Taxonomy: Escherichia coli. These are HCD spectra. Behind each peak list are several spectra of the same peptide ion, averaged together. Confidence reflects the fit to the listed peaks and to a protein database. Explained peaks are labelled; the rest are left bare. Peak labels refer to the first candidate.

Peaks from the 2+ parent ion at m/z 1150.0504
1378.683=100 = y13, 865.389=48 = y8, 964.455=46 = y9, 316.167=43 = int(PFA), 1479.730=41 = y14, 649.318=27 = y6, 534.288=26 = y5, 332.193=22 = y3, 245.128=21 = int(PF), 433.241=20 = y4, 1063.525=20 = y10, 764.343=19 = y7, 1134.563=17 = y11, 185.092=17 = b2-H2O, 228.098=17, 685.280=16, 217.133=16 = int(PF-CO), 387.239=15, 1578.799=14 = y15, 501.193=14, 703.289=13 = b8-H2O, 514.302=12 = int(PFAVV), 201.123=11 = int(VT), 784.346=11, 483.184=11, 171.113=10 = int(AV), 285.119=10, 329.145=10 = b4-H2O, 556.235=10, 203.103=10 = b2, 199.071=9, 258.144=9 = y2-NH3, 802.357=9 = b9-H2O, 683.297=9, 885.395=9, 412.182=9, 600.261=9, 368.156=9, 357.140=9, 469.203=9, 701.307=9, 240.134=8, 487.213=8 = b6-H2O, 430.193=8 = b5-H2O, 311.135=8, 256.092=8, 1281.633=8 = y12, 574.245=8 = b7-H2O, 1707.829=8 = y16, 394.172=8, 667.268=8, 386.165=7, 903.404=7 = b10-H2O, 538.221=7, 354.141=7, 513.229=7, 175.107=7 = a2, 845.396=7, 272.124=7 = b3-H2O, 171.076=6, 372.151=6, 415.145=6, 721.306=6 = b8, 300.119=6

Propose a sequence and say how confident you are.
TTSGTGSEVTPFAVVTDDTTGQK
Conf.: almost certain, 99%

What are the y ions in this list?
y3, y4, y5, y6, y7, y8, y9, y10, y11, y12, y13, y14, y15 and y16.

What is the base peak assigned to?
Assignment for m/z 1378.683: y13, i.e. the last 13 residues (PFAVVTDDTTGQK), charge 1+.